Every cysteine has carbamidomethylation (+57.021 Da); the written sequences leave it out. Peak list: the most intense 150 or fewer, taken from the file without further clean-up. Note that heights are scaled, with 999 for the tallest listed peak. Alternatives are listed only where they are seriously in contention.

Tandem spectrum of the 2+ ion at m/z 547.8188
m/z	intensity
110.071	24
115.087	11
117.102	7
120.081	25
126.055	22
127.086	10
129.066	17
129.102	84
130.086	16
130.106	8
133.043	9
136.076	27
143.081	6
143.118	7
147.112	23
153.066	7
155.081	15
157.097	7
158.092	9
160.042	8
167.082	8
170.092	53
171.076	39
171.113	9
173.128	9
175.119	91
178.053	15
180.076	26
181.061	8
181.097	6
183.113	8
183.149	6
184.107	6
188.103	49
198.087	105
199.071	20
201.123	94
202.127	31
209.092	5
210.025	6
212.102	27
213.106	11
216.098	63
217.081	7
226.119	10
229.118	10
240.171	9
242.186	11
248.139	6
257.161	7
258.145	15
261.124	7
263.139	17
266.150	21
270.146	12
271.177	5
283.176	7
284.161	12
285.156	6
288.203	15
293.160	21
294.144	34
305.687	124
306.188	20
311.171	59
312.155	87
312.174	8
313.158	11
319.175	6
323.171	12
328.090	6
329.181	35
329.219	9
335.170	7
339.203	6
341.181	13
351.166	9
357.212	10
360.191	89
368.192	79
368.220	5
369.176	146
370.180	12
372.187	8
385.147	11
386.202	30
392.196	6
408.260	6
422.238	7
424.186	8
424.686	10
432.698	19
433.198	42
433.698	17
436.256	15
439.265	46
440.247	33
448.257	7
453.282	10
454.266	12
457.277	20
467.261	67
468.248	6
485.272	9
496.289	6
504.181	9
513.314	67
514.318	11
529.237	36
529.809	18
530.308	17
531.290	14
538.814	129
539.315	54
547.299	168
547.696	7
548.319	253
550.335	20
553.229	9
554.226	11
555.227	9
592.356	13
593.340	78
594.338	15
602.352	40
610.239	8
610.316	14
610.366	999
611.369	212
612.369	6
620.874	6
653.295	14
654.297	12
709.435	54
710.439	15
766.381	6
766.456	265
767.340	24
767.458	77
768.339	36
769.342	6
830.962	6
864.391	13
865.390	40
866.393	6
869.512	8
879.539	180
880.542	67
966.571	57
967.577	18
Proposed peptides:
* QSLGVPPQLR, 99%
Molecular formula: C48H83N15O14 | Intensity explained: 67% | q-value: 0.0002 | Order taken from the database: P7-Q8
Matched peaks:
175.119: y1
288.203: y2
513.314: y4
610.366: y5
305.687: y5(2+)
709.435: y6
766.456: y7
879.539: y8
966.571: y9
216.098: b2
329.181: b3
386.202: b4
485.272: b5
158.092: y1-NH3
271.177: y2-NH3
496.289: y4-NH3
593.340: y5-NH3
198.087: b2-H2O
199.071: b2-NH3
311.171: b3-H2O
312.155: b3-NH3
368.192: b4-H2O
369.176: b4-NH3
467.261: b5-H2O
468.248: b5-NH3
188.103: a2
457.277: a5
538.814: precursor-H2O(2+)
129.102: GV-CO internal
143.118: LG-CO internal
157.097: GV internal
171.113: LG internal
173.128: SL-CO internal
183.113: SL-H2O internal
201.123: SL internal
226.119: PQ internal
258.145: SLG internal
323.171: PPQ internal
339.203: PQL internal
357.212: SLGV internal
422.238: VPPQ internal
436.256: PPQL internal
130.106: GV-CO internal M+1
202.127: SL internal M+1
306.188: y5(2+) M+1
312.174: b3-H2O M+1
313.158: b3-NH3 M+1
370.180: b4-NH3 M+1
514.318: y4 M+1
539.315: precursor-H2O(2+) M+1
594.338: y5-NH3 M+1
611.369: y5 M+1
612.369: y5 M+2
710.439: y6 M+1
767.458: y7 M+1
880.542: y8 M+1
967.577: y9 M+1

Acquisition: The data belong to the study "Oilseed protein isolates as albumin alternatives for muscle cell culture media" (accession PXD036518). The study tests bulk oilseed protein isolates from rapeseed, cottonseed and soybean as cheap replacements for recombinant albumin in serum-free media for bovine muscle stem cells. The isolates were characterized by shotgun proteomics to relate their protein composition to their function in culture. Sample conditions: organism: Brassica napus; material: rapeseed protein isolate; extract: alkaline extraction, acid precipitation, soluble at pH 7.2, ultrafiltration 3 kDa. Cleavage enzyme: trypsin. Recorded with HCD fragmentation (instrument: Orbitrap Exploris 480).